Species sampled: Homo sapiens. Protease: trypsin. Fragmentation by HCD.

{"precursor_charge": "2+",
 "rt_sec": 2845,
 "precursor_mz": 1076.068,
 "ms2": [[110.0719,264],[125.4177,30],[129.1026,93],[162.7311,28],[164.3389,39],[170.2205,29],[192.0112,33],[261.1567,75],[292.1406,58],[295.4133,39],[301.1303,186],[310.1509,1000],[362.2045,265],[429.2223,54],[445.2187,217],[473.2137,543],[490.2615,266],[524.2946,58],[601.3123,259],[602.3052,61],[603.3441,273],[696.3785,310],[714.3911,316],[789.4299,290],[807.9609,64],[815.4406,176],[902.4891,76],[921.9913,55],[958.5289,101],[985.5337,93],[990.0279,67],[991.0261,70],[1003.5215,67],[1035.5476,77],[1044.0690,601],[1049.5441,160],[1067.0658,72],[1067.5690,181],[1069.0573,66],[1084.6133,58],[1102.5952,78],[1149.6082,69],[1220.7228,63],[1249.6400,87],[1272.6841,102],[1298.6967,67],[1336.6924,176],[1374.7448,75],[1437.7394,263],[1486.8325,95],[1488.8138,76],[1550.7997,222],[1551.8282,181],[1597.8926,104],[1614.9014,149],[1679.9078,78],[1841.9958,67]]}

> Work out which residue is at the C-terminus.
Lysine, symbol K.

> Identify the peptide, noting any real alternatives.
TAHYKLTSTVM(+15.99)LWLQTNK - 99%

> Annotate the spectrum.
[(110.0719, "imm(H)"), (129.1026, "y1-H2O"), (261.1567, "y2"), (292.1406, "b3-H2O"), (301.1303, "internal HY"), (310.1509, "b3"), (362.2045, "y3"), (429.2223, "internal HYK"), (445.2187, "a4"), (473.2137, "b4"), (490.2615, "y4"), (601.3123, "b5"), (603.3441, "y5"), (696.3785, "b6-H2O"), (714.3911, "b6"), (789.4299, "y6"), (815.4406, "b7"), (902.4891, "b8"), (990.0279, "y16++"), (1003.5215, "b9"), (1044.0690, "precursor-CH4SO++"), (1049.5441, "y8"), (1067.0658, "precursor-H2O++"), (1067.5690, "precursor-NH3++"), (1084.6133, "y9-CH4SO"), (1102.5952, "b10"), (1249.6400, "b11"), (1336.6924, "y11"), (1437.7394, "y12"), (1486.8325, "y13-CH4SO"), (1550.7997, "y13"), (1841.9958, "y15")]

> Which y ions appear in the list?
y2, y3, y4, y5, y6, y8, y11, y12, y13, y15 and y16.

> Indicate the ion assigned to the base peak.
The m/z 310.1509 peak is b3, meaning the first 3 residues (TAH), charge 1+.